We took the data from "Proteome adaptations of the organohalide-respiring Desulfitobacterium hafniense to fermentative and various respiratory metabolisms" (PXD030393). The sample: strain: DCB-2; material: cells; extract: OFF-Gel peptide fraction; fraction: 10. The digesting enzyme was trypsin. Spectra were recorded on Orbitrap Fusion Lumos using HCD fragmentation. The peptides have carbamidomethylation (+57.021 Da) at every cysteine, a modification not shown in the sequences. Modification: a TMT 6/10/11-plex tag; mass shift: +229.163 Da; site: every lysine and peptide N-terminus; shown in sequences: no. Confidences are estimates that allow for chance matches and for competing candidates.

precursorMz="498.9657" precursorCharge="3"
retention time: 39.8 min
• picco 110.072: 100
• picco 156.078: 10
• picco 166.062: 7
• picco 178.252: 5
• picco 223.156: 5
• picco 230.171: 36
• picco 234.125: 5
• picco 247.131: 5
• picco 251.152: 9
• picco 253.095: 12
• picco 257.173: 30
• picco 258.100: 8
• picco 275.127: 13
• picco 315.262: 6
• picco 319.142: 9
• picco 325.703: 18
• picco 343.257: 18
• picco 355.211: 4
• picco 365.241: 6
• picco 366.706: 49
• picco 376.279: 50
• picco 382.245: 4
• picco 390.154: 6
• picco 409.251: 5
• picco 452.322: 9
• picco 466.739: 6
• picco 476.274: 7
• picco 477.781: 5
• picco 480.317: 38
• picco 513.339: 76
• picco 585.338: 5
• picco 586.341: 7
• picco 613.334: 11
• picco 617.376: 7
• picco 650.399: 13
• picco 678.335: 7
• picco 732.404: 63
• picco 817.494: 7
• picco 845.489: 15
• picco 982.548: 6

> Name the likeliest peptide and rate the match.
{"LHHDIHHK": 0.99}

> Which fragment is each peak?
376.279 y1 | 513.339 y2 | 257.173 y2 2+ | 650.399 y3 | 325.703 y3 2+ | 382.245 y4 2+ | 343.257 b1 | 480.317 b2 | 617.376 b3 | 732.404 b4 | 366.706 b4 2+ | 845.489 b5 | 982.548 b6 | 315.262 a1 | 452.322 a2 | 817.494 a5 | 223.156 internal IH-CO | 247.131 internal HH-CO | 251.152 internal IH | 253.095 internal HD | 275.127 internal HH | 390.154 internal HHD | 110.072 imm. H | 230.171 cleaved tag